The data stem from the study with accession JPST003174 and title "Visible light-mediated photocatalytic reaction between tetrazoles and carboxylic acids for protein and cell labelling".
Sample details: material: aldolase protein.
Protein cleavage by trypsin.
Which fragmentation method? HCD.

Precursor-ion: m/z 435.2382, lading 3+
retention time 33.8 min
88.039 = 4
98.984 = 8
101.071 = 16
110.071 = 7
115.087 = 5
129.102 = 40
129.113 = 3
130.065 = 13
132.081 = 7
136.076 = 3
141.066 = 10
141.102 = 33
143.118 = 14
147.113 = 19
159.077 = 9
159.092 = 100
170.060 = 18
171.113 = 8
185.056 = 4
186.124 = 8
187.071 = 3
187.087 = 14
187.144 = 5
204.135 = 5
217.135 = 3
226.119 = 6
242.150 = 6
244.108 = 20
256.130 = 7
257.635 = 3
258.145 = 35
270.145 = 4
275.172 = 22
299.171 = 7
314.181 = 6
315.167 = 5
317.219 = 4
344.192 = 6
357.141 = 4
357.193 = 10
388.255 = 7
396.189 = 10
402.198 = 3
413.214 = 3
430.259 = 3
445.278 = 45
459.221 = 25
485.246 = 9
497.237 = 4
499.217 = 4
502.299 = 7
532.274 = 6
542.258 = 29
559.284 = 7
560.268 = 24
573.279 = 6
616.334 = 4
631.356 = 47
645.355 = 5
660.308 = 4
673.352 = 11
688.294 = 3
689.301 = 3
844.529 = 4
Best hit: [Carbamidomethyl]-KSADTLWGIQK
Assignment confidence: weak
Other contenders: K[Carbamidomethyl]SADTLWGIQK [very weak]
Localization is not certain.
Precursor neutral mass: 1302.693 Da
Annotated peaks for the first candidate: {"imm. D": 88.039, "imm. Q": 101.071, "y1-H2O": 129.102, "SA-H2O internal": 141.066, "GI-CO internal": 143.118, "y1": 147.113, "SA internal": 159.077, "imm. W": 159.092, "GI internal": 171.113, "b1": 186.124, "AD internal": 187.071, "IQ internal": 242.150, "WG internal": 244.108, "b2-NH3": 256.130, "y2-NH3": 258.145, "y2": 275.172, "GIQ internal": 299.171, "b3": 344.192, "LWG internal": 357.193, "y3": 388.255, "y4": 445.278, "b4": 459.221, "a5": 532.274, "b5-H2O": 542.258, "b5": 560.268, "y5": 631.356, "a6": 645.355, "b6": 673.352}